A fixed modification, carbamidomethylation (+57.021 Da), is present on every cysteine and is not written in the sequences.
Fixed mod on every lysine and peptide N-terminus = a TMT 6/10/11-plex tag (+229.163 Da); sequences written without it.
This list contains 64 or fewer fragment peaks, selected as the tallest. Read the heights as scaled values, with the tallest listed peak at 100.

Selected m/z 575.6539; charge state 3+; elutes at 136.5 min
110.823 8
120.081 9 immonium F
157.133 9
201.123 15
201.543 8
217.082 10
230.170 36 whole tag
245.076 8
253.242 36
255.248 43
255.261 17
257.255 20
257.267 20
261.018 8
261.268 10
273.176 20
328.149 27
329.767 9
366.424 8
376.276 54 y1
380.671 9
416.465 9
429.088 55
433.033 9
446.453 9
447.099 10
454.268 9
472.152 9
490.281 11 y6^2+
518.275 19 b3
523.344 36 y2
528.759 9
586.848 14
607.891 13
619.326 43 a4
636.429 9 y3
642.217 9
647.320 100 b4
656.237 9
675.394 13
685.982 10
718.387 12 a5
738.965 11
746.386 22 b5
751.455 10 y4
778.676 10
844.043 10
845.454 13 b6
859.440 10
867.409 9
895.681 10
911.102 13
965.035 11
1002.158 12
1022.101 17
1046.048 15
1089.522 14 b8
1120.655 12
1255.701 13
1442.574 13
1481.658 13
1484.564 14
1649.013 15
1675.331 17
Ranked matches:
1) SSNEVVEDLFK: 99%
Modifications: only the fixed ones
Mass error: +0.0 ppm
Intensity explained: 36%
Source protein: NSFL1 cofactor p47 (A0A3Q2E0T4)
Residues: 114-124
Organism: Cyprinodon variegatus
Residues the ladder does not order: S1-N3

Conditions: The sample analysed here came from Cyprinodon variegatus. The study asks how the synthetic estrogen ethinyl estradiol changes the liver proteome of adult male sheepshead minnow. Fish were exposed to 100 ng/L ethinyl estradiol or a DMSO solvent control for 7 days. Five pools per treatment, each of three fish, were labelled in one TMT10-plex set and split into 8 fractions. Conditions of this sample: run type: fraction series; material: liver; sex: male; TMT mix: 5 ethinyl estradiol 100 ng/L pools and 5 solvent control (DMSO) pools; time: 7 days exposure. Proteins were subjected to digestion with trypsin. Which instrument? LTQ Orbitrap Elite.